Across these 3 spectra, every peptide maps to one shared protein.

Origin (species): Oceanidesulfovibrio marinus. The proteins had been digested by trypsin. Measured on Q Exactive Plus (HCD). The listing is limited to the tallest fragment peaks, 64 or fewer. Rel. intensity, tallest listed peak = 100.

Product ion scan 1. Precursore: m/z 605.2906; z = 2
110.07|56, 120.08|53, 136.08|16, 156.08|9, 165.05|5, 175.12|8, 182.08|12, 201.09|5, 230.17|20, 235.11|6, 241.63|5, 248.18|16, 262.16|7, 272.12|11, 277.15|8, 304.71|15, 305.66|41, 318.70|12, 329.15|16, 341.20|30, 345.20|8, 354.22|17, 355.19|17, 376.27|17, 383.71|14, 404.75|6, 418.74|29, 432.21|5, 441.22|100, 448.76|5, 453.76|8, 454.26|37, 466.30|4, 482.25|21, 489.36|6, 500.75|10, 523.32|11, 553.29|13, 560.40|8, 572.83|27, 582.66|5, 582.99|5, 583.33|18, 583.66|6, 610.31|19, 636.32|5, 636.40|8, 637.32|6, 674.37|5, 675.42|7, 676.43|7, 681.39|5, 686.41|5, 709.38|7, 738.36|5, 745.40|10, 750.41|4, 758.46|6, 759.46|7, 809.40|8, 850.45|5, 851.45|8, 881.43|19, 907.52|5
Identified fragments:
182.08	y1 +Y
329.15	y2 +F
345.20	b1 +(tmt)-D
482.25	b2 +H
553.29	b3 +A
610.31	b4 +G
305.66	b4++
709.38	b5 +V
355.19	b5++
383.71	b6++ +G
881.43	b7 +D
441.22	b7++
432.21	b7-H2O++
454.26	a2
681.39	a5
272.12	int(VGD)
110.07	imm H
120.08	imm F
136.08	imm Y
230.17	cleaved tag
Potential peptides:
1. (tmt)-DHAGVGDFY	almost certain, 99%

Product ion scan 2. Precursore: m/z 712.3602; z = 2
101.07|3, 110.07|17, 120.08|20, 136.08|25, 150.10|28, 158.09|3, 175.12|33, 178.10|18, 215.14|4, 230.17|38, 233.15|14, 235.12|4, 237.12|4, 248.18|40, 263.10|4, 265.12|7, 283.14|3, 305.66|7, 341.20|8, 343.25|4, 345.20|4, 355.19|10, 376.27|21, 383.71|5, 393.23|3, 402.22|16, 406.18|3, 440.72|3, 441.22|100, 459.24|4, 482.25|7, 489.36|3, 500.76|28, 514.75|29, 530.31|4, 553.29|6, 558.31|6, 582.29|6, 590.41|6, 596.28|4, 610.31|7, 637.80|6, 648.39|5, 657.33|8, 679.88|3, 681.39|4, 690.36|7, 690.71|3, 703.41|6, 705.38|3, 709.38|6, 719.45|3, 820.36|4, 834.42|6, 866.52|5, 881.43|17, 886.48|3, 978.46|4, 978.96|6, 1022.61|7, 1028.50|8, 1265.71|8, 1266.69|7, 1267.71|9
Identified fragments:
233.15	y2 +TL
345.20	b1 +(tmt)-D
482.25	b2 +H
553.29	b3 +A
610.31	b4 +G
709.38	b5 +V
355.19	b5++
383.71	b6++ +G
881.43	b7 +D
441.22	b7++
1028.50	b8 +F
514.75	b8++
596.28	b9++ +Y
215.14	y2-H2O
637.80	b10-H2O++
681.39	a5
237.12	int(YT-CO)
265.12	int(YT)
110.07	imm H
120.08	imm F
136.08	imm Y
230.17	cleaved tag
Potential peptides:
1. (tmt)-DHAGVGDFYTL	almost certain, 99%

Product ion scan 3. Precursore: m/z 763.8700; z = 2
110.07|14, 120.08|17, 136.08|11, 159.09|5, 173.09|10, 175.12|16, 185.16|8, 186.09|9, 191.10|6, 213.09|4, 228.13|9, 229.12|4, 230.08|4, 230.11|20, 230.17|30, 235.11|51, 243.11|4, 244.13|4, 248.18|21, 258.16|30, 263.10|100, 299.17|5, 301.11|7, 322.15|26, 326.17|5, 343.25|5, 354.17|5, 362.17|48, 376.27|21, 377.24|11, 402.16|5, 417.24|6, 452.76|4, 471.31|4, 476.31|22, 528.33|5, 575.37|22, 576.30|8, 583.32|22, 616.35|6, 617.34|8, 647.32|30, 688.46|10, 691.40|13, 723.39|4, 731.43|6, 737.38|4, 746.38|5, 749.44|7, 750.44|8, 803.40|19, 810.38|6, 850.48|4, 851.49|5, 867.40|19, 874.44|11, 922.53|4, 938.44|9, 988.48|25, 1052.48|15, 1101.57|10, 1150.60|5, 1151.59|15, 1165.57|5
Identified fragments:
175.12	y1 +R
322.15	y2 +M(ox)
647.32	y5 +PLD
810.38	y6 +Y
867.40	y7 +G
938.44	y8 +A
1052.48	y9 +N
1165.57	y10 +I
263.10	b2 +DF
362.17	b3 +V
258.16	y2-CH4SO
583.32	y5-CH4SO
746.38	y6-CH4SO
803.40	y7-CH4SO
874.44	y8-CH4SO
988.48	y9-CH4SO
1101.57	y10-CH4SO
235.11	a2
186.09	int(NA)
228.13	int(IN)
229.12	int(LD)
243.11	int(NAG)
299.17	int(INA)
326.17	int(PLD)
120.08	imm F
136.08	imm Y
Potential peptides:
1. DFVINAGYPLDM(ox)R	almost certain, 99%

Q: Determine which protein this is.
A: sulfate adenylyltransferase (sat, A0A6P1ZKR7).

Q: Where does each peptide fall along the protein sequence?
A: DFVINAGYPLDMR (265-277), DHAGVGDFY (304-312), DHAGVGDFYTL (304-314).

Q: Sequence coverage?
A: Residue count: 24 covered of 428 total (6%).